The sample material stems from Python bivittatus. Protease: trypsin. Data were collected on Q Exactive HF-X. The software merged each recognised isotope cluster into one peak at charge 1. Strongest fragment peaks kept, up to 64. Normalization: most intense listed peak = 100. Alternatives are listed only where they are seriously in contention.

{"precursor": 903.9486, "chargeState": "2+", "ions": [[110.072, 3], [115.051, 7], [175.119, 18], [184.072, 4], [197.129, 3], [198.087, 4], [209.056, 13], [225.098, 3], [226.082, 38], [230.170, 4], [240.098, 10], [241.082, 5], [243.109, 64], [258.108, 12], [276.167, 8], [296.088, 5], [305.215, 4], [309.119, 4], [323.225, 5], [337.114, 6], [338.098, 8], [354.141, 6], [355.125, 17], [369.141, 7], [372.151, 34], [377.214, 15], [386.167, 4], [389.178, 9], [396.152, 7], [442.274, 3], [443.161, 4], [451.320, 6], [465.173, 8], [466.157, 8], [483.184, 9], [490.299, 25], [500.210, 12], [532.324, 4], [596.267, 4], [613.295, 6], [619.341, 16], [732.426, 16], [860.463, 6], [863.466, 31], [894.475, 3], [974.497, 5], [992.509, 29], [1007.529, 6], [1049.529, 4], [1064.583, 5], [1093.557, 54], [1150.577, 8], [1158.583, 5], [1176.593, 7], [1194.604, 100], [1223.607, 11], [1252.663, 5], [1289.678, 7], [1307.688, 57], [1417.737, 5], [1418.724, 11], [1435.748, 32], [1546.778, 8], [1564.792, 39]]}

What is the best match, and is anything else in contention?
1. NQEQLTTEMLELTTR - near certain

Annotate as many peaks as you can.
1194.604 is y10; 243.109 is b2; 1307.688 is y11; 1093.557 is y9; 1564.792 is y13; 226.082 is b2-NH3; 372.151 is b3; 1435.748 is y12; 863.466 is y7; 992.509 is y8; 490.299 is y4; 175.119 is y1; 355.125 is b3-NH3; 619.341 is y5; 732.426 is y6; 377.214 is y3; 258.108 is internal QE; 500.210 is b4; 1418.724 is y12-NH3; 240.098 is internal QE-H2O; 483.184 is b4-NH3; 276.167 is y2; 1546.778 is y13-H2O; 1176.593 is y10-H2O; 1289.678 is y11-H2O; 613.295 is b5; 354.141 is b3-H2O; 974.497 is y8-H2O; 1417.737 is y12-H2O; 386.167 is internal QEQ; 596.267 is b5-NH3; 225.098 is b2-H2O

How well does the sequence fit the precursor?
The calculated m/z is 903.9487, so the error is -0.2 ppm.

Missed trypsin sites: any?
Missed cleavages: none.

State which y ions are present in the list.
y1, y2, y3, y4, y5, y6, y7, y8, y9, y10, y11, y12 and y13.

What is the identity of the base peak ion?
The ion y10 gives the peak at m/z 1194.604; it corresponds to the last 10 residues (TTEMLELTTR), charge 1+.